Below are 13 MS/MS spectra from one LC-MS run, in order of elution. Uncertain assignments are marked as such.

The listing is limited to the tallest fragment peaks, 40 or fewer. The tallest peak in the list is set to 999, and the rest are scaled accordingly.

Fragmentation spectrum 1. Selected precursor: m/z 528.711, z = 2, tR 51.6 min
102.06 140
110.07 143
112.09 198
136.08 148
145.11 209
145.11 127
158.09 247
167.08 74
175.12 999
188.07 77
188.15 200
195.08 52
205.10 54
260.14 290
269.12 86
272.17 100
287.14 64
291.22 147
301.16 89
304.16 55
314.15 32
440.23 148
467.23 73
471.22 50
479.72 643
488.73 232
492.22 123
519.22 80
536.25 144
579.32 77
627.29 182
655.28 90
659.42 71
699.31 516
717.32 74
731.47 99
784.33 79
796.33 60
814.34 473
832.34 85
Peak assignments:
m/z 175.12: y1 +R
m/z 158.09: y1-NH3
m/z 301.16: y3-H2O
m/z 784.33: b9-H3PO4
m/z 479.72: parent-H3PO4^2
m/z 112.09: imm(R-NH3)
ID: (ac)-M(ox)GT(ph)GPGVSGR
Posterior probability: 20%
Other contenders: (ac)-M(ox)GTGPGVS(ph)GR (confidence 20%)

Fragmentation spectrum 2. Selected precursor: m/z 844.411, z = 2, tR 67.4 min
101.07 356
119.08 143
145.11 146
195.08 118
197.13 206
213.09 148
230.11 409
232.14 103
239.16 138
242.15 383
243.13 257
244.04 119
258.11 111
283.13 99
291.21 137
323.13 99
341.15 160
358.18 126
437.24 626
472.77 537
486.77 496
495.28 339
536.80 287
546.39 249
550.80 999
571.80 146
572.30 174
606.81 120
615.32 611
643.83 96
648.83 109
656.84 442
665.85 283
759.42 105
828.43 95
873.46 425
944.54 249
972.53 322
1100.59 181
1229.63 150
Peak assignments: none
ID: no peptide assigned

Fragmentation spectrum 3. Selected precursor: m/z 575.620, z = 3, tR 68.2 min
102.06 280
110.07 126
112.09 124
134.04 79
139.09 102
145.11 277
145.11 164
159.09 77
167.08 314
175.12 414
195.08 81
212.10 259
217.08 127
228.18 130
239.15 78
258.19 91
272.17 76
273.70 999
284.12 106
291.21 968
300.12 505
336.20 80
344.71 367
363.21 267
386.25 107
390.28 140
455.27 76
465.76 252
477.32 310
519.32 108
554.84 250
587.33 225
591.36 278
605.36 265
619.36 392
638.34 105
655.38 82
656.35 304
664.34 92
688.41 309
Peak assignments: none
ID: unidentified

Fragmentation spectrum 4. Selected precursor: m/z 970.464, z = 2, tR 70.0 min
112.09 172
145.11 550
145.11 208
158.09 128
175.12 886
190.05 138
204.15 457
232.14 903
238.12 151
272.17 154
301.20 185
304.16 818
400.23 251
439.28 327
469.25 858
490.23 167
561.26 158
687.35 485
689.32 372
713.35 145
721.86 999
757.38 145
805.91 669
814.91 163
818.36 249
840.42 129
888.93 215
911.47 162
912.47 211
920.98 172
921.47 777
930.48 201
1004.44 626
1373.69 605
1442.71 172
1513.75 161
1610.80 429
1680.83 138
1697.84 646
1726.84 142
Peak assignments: none
ID: unknown

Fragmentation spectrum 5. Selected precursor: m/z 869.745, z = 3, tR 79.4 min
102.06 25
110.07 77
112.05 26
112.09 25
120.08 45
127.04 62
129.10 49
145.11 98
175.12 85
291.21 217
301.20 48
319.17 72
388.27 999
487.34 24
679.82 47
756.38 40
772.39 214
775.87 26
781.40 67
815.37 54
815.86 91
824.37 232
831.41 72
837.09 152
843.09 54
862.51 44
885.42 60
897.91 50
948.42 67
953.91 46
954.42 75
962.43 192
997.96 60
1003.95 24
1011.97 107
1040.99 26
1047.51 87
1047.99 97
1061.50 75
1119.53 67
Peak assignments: none
ID: none found

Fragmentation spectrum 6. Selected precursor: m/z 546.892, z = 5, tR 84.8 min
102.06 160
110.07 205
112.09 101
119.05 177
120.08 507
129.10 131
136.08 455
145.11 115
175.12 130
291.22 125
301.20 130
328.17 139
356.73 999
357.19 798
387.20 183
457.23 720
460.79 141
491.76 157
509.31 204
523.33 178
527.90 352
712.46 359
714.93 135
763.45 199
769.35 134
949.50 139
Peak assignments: none
ID: no peptide assigned

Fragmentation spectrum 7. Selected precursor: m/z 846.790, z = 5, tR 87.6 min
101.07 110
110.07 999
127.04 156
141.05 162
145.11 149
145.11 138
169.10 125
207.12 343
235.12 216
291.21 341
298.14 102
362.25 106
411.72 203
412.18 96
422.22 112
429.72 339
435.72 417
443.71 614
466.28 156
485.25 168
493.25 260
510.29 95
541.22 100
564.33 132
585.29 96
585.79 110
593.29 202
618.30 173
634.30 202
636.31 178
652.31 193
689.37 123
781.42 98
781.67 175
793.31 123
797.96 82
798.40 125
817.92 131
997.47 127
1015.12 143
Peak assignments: none
ID: unidentified

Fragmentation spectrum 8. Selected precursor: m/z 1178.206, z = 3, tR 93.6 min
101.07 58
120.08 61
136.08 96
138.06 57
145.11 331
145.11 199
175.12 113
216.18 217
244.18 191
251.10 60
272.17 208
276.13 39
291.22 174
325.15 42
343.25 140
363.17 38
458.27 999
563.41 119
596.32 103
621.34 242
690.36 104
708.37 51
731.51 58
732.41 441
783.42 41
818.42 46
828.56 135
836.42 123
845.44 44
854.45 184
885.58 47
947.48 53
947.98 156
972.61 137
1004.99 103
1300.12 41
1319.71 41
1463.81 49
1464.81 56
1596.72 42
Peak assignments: none
ID: unassigned

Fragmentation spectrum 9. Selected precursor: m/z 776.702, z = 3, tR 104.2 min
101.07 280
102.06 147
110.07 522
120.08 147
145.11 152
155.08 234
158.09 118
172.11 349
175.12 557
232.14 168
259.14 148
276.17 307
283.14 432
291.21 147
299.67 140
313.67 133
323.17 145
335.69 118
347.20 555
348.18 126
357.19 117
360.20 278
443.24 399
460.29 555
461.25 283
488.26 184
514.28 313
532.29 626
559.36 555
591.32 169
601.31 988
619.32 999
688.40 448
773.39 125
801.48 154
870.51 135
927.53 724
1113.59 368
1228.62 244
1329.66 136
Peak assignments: none
ID: unidentified

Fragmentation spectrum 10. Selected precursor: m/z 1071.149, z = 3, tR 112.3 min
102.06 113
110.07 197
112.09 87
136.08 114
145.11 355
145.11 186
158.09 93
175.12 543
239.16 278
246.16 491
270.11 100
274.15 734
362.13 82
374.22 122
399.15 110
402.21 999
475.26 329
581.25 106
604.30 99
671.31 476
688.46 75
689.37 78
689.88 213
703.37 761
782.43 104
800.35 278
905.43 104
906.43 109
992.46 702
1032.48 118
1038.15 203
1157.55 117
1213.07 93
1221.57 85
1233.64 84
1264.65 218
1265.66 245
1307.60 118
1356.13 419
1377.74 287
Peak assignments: none
ID: no confident match

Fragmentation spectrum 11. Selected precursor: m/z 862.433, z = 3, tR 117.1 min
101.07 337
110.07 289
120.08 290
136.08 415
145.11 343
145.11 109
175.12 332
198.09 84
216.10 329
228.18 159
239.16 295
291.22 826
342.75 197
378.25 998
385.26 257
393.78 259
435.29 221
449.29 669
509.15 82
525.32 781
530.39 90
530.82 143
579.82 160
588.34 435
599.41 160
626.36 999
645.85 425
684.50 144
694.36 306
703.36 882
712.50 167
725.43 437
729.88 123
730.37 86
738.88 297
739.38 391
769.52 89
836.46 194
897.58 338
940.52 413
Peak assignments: none
ID: no confident match

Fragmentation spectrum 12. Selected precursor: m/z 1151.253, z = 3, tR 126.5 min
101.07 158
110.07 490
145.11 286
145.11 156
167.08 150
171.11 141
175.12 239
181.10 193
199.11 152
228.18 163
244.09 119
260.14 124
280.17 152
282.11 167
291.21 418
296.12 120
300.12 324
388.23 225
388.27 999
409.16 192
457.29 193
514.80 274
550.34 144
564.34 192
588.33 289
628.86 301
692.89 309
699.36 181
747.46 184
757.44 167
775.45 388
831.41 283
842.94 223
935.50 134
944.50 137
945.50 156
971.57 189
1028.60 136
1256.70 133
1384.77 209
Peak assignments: none
ID: unknown

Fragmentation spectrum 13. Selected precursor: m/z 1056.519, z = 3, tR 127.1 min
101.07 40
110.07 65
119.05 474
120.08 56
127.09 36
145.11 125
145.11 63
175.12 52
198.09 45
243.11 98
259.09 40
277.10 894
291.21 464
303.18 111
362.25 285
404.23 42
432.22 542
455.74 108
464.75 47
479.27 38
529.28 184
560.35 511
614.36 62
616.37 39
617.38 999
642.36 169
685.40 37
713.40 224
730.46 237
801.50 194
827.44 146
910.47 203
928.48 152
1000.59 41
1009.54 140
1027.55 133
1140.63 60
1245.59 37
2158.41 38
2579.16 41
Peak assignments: none
ID: unknown

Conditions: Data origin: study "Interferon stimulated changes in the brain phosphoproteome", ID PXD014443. Organism(s): Mus musculus. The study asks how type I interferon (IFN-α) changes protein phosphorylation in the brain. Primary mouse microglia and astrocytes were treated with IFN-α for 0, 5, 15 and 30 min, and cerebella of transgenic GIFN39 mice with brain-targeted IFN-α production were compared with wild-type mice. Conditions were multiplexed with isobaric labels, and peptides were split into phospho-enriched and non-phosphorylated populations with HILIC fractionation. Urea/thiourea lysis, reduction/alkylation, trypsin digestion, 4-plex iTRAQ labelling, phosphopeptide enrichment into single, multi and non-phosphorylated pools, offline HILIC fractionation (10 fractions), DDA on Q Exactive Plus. The sample: material: primary astrocytes; extract: singly phosphorylated peptides; fraction: 2. The proteins were cleaved with trypsin.